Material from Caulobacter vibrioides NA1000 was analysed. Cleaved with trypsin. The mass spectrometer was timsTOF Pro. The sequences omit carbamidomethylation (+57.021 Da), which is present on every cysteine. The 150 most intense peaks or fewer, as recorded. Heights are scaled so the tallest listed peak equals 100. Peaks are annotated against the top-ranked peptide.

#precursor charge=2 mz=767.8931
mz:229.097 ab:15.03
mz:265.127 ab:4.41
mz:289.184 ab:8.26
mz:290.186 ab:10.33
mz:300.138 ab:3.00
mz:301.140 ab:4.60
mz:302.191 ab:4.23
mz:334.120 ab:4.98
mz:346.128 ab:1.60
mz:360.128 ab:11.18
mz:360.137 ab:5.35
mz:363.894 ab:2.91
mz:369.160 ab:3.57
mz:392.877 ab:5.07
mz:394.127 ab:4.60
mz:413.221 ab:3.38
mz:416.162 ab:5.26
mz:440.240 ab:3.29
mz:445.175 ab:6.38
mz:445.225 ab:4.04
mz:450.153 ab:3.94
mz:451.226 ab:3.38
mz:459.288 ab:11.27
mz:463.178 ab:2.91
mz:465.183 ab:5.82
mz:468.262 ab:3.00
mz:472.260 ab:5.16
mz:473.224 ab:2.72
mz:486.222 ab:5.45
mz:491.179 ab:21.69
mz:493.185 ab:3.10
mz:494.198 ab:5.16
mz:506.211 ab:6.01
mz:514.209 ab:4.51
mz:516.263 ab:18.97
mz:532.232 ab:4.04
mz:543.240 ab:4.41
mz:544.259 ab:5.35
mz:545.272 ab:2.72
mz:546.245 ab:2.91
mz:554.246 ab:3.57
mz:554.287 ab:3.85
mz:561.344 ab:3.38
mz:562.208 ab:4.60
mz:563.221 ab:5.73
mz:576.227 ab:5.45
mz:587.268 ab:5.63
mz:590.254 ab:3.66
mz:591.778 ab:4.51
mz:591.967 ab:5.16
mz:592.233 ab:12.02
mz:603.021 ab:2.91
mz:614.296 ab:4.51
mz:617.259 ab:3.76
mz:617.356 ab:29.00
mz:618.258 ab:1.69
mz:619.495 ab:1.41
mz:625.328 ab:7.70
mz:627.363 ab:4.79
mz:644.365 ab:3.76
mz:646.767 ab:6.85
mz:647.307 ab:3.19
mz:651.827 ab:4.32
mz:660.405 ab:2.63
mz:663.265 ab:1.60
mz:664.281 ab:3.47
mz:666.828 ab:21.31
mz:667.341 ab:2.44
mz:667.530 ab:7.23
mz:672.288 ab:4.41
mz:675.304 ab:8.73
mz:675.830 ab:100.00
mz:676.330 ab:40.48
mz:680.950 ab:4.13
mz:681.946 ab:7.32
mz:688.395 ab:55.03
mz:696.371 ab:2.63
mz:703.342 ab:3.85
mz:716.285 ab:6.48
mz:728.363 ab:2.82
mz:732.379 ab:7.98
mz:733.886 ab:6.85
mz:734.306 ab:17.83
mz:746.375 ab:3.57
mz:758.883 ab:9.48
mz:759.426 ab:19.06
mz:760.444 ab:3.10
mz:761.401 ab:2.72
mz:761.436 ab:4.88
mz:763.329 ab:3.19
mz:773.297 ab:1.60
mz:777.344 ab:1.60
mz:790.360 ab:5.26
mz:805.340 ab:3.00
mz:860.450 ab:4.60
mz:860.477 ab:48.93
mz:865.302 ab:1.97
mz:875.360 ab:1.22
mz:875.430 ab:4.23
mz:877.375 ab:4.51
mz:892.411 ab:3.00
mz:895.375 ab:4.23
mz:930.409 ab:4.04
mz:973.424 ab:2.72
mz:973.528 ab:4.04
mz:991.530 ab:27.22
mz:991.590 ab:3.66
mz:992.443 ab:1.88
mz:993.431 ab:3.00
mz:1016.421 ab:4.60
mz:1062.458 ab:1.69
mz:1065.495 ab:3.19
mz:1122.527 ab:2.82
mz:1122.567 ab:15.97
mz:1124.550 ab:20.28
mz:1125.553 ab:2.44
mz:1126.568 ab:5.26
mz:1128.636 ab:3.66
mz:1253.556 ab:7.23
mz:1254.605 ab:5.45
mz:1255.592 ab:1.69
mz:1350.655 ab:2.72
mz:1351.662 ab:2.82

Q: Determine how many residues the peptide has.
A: Its length is 16 residues.

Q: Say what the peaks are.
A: 289.184 (y3+), 459.288 (y5+), 617.356 (y7+), 688.395 (y8+), 759.426 (y9+), 860.477 (y10+), 991.530 (y11+), 1122.567 (y12+), 1350.655 (y14+), 675.830 (y14++), 732.379 (y15++), 413.221 (b4+), 544.259 (b5+), 675.304 (b6+), 973.528 (y11-H2O+), 666.828 (y14-H2O++), 516.263 (a5+), 647.307 (a6+), 758.883 (p-H2O++), 229.097 (PM internal), 360.137 (PMM internal), 394.127 (MMM internal), 473.224 (LPMM internal), 491.179 (PMMM internal), 663.265 (PMMMTA internal), 676.330 (y14++ 13C), 1351.662 (y14+ 13C)

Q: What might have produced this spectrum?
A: ALPMMMTAAGTVAAAK, confident

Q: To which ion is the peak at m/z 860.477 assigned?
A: m/z 860.477: y10+, the last 10 residues (TAAGTVAAAK), charge 1+.